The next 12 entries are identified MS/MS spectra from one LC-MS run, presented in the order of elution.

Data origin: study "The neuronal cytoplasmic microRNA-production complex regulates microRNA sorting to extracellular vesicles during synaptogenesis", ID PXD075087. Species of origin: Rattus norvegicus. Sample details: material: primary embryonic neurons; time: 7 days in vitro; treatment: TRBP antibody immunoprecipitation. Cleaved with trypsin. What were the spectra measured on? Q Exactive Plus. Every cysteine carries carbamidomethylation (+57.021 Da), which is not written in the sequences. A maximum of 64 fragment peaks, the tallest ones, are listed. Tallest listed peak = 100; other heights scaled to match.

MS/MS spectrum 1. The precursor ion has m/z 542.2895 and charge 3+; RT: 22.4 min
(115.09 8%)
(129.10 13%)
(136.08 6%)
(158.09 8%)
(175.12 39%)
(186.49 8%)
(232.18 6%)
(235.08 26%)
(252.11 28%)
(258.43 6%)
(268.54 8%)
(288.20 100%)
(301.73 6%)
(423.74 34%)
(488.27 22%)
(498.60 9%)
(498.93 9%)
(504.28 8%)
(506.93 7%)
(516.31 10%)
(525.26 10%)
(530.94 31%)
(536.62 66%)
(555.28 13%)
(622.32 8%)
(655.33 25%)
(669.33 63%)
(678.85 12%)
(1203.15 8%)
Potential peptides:
1. NHLREESSRVELR 0.99
Explained intensity: 70%
Cleavages seen: 6 of 12
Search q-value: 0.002
Assignments: 175.12 is y1 | 288.20 is y2 | 516.31 is y4 | 423.74 is y7^2 | 488.27 is y8^2 | 252.11 is b2 | 555.28 is b9^2 | 669.33 is b11^2 | 158.09 is y1-17 | 622.32 is y10-17^2 | 235.08 is b2-17 | 536.62 is p-17^3

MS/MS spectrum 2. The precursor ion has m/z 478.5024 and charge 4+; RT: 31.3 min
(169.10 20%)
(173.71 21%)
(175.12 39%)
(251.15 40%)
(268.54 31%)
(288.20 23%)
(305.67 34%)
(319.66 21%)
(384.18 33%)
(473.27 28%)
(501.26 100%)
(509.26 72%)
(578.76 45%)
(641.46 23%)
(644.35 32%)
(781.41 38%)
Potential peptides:
1. RCLAHELHLHVQQNR 0.99
Explained intensity: 67%
Cleavages seen: 7 of 14
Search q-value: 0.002
Assignments: 175.12 is y1 | 644.35 is y5 | 781.41 is y6 | 501.26 is b4 | 319.66 is b5^2 | 384.18 is b6^2 | 509.26 is b8^2 | 473.27 is a4 | 251.15 is internal-LH

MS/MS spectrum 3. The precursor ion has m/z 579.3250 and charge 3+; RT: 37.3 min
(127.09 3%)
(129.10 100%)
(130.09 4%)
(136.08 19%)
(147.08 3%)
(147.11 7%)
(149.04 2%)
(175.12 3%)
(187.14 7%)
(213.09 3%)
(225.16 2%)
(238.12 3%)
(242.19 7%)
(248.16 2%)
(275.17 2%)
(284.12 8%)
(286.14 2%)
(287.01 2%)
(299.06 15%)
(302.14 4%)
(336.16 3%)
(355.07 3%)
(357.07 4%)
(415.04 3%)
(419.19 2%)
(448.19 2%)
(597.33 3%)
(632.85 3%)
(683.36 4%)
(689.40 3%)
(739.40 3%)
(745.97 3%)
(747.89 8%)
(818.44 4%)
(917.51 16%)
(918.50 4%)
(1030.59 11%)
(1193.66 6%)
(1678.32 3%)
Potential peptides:
1. LKETAYIVERPSTTK 0.99
Explained intensity: 75%
Cleavages seen: 10 of 14
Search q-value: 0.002
Assignments: 147.11 is y1 | 248.16 is y2 | 689.40 is y6 | 818.44 is y7 | 917.51 is y8 | 1030.59 is y9 | 1193.66 is y10 | 597.33 is y10^2 | 632.85 is y11^2 | 683.36 is y12^2 | 747.89 is y13^2 | 242.19 is b2 | 129.10 is y1-18 | 130.09 is y1-17 | 225.16 is b2-17 | 284.12 is internal-ETA-18 | 286.14 is internal-PST | 302.14 is internal-ETA | 336.16 is internal-TAY | 136.08 is imm(Y)

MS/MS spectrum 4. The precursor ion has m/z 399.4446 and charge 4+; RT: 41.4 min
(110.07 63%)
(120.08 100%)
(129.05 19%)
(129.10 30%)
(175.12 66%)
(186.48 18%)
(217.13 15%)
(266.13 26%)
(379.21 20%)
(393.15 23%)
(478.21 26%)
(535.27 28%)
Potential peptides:
1. AHGIPFQDGHSCLR 0.90
Explained intensity: 76%
Cleavages seen: 4 of 13
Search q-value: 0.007
Assignments: 175.12 is y1 | 535.27 is y4 | 266.13 is b3 | 379.21 is b4 | 478.21 is y8-17^2 | 110.07 is imm(H) | 120.08 is imm(F)

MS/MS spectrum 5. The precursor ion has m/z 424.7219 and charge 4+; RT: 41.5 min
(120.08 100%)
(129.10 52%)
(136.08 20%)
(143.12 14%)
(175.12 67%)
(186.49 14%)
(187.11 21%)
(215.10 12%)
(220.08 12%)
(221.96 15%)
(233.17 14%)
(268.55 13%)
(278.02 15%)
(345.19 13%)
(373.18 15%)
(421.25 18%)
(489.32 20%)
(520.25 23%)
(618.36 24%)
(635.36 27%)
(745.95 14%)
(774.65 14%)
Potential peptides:
1. DRTFETSQLESVKR 0.90
Explained intensity: 56%
Cleavages seen: 5 of 13
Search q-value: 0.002
Assignments: 175.12 is y1 | 489.32 is y4 | 618.36 is y5 | 373.18 is b3 | 520.25 is b4 | 421.25 is y7-18^2 | 345.19 is a3 | 187.11 is internal-SV | 120.08 is imm(F)

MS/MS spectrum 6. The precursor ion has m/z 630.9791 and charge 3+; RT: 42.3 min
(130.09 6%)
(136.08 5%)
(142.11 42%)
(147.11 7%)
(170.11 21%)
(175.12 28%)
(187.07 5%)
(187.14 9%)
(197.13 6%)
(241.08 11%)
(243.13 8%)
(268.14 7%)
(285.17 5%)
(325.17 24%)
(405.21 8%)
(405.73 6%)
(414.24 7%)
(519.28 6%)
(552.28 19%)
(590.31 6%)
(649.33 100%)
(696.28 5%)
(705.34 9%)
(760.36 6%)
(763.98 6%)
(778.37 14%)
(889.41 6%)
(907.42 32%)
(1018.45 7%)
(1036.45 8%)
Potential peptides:
1. QRKAEELEEEPFTER 0.99
Explained intensity: 63%
Cleavages seen: 8 of 14
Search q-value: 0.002
Assignments: 175.12 is y1 | 405.21 is y3 | 552.28 is y4 | 649.33 is y5 | 325.17 is y5^2 | 778.37 is y6 | 907.42 is y7 | 1036.45 is y8 | 285.17 is b2 | 760.36 is y6-18 | 889.41 is y7-18 | 1018.45 is y8-18 | 268.14 is b2-17 | 243.13 is internal-EL

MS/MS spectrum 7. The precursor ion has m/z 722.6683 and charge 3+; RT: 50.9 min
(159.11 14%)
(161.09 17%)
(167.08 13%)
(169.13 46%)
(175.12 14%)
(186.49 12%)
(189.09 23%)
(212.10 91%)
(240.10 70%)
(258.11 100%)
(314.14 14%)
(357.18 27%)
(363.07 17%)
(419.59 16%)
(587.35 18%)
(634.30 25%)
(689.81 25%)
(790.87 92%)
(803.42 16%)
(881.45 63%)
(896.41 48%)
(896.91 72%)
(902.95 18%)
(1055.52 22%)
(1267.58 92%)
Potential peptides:
1. TSSVPNPSEPDHDTDAVLER 0.90
Explained intensity: 71%
Cleavages seen: 8 of 19
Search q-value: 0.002
Assignments: 175.12 is y1 | 587.35 is y5 | 803.42 is y7 | 1055.52 is y9 | 1267.58 is y11 | 634.30 is y11^2 | 790.87 is y14^2 | 896.41 is y16^2 | 189.09 is b2 | 689.81 is y12-18^2 | 258.11 is b3-18 | 357.18 is b4-18 | 161.09 is a2 | 212.10 is internal-PN | 896.91 is y16^2 iso1

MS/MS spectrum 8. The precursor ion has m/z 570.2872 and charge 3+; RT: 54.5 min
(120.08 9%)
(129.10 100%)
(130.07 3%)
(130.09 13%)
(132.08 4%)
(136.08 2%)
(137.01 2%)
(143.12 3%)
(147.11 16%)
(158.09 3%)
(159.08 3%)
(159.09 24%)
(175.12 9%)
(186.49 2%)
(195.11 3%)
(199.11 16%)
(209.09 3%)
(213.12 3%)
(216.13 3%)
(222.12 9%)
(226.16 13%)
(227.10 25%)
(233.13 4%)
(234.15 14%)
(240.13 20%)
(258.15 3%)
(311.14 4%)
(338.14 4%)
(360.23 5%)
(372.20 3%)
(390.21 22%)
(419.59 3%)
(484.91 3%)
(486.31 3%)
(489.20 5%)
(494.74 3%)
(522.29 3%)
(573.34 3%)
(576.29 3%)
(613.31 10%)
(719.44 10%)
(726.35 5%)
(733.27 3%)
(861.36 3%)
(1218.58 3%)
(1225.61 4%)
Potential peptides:
1. KEPEFDDEPKFISK 0.90
Explained intensity: 56%
Cleavages seen: 6 of 13
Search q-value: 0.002
Assignments: 147.11 is y1 | 234.15 is y2 | 719.44 is y6 | 360.23 is y6^2 | 1225.61 is y10 | 613.31 is y10^2 | 726.35 is y12^2 | 258.15 is b2 | 861.36 is b7 | 129.10 is y1-18 | 130.09 is y1-17 | 216.13 is y2-18 | 240.13 is b2-18 | 486.31 is internal-PKFI | 489.20 is internal-PEFD | 573.34 is internal-PKFIS | 733.27 is internal-PEFDDE | 120.08 is imm(F)

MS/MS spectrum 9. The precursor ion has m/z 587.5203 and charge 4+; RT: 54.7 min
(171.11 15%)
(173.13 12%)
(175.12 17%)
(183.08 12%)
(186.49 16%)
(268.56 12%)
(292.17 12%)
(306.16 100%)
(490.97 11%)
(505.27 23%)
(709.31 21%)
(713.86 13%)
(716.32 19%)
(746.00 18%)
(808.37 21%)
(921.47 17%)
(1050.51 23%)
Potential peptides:
1. IGAQSHGDNSCGIEIVCKDMR 0.90
Explained intensity: 59%
Cleavages seen: 7 of 20
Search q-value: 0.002
Assignments: 175.12 is y1 | 306.16 is y2 | 709.31 is y5 | 808.37 is y6 | 921.47 is y7 | 1050.51 is y8 | 171.11 is b2

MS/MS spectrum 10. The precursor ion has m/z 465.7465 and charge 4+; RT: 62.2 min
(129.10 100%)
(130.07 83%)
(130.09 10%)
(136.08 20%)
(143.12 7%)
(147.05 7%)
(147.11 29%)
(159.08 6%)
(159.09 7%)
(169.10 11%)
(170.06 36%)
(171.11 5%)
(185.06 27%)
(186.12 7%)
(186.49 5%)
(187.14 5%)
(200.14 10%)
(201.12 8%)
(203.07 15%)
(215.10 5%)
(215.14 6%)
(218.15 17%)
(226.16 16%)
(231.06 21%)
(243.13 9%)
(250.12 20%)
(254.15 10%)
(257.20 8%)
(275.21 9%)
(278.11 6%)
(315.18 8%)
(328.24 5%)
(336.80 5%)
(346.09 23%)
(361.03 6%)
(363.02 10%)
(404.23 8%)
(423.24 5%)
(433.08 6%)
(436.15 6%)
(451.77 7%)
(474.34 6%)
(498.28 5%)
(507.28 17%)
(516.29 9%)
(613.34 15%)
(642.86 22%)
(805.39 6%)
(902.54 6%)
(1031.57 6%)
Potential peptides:
1. VDDDLGTIEGLEEAKKK 0.90
Explained intensity: 32%
Cleavages seen: 6 of 16
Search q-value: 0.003
Assignments: 147.11 is y1 | 275.21 is y2 | 474.34 is y4 | 451.77 is y8^2 | 1031.57 is y9 | 516.29 is y9^2 | 215.10 is b2 | 129.10 is y1-18 | 130.09 is y1-17 | 257.20 is y2-18 | 507.28 is y9-18^2 | 642.86 is y12-18^2

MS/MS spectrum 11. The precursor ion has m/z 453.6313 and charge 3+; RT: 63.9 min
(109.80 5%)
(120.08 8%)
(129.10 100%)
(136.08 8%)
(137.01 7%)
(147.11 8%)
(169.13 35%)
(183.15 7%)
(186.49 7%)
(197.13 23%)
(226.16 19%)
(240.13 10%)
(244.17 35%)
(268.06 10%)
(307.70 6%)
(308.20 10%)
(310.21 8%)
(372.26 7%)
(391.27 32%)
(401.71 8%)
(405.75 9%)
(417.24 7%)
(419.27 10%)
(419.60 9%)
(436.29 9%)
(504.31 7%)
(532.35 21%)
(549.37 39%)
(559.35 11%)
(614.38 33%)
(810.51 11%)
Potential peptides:
1. KLPPLPVIEKPK 0.99
Explained intensity: 66%
Cleavages seen: 7 of 11
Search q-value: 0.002
Assignments: 147.11 is y1 | 244.17 is y2 | 372.26 is y3 | 614.38 is y5 | 307.70 is y5^2 | 810.51 is y7 | 405.75 is y7^2 | 559.35 is y10^2 | 436.29 is b4 | 549.37 is b5 | 129.10 is y1-18 | 226.16 is y2-18 | 419.27 is b4-17 | 532.35 is b5-17 | 308.20 is internal-LPP | 310.21 is internal-LPV | 504.31 is internal-PPLPV

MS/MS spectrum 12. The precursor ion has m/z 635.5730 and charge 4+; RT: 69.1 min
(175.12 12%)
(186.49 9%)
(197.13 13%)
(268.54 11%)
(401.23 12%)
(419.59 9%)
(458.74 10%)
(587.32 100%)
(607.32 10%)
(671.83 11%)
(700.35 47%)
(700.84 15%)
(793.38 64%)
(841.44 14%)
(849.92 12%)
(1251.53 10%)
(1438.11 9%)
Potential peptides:
1. GDGAKEGILLGEGPEAEDREEVLR 0.90
Explained intensity: 50%
Cleavages seen: 7 of 23
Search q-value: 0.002
Assignments: 175.12 is y1 | 401.23 is y6^2 | 458.74 is y7^2 | 671.83 is y11^2 | 700.35 is y12^2 | 793.38 is y14^2 | 849.92 is y15^2 | 841.44 is b9